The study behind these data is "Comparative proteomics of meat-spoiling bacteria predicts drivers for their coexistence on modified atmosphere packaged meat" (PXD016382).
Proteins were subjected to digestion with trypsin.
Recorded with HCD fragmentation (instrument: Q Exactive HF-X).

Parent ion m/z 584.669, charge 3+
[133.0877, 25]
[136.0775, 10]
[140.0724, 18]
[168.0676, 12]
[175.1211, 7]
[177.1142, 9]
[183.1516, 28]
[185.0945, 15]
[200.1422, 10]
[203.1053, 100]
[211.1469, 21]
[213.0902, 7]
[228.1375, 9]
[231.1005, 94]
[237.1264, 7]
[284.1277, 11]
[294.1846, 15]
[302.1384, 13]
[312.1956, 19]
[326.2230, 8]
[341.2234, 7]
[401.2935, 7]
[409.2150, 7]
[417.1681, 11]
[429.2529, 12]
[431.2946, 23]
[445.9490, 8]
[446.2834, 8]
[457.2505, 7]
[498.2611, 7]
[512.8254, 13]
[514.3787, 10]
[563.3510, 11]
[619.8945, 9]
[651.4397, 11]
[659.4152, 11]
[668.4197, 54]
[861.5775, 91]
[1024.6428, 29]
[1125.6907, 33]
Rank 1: TEADPLTYPLHIIIR (0.99)
Modifications: none; Formula: C81H130N20O23; Cleavages seen: 11 of 14; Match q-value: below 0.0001; Measured neutral mass: 1750.985 Da
Identified fragments: Y immonium = 136.08, y1 = 175.12, int PL-CO = 183.15, a2 = 203.11, int PL = 211.15, b2-H2O = 213.09, b2 = 231.10, b3-H2O = 284.13, int PLT-H2O = 294.18, b3 = 302.14, int PLT = 312.20, y5²⁺ = 326.22, y3 = 401.29, b4 = 417.17, y7²⁺ = 431.29, y8²⁺ = 512.83, y4 = 514.38, y9²⁺ = 563.35, y10²⁺ = 619.89, y5 = 651.44, y11-H2O²⁺ = 659.42, y11²⁺ = 668.42, y7 = 861.58, y8 = 1024.64, y9 = 1125.69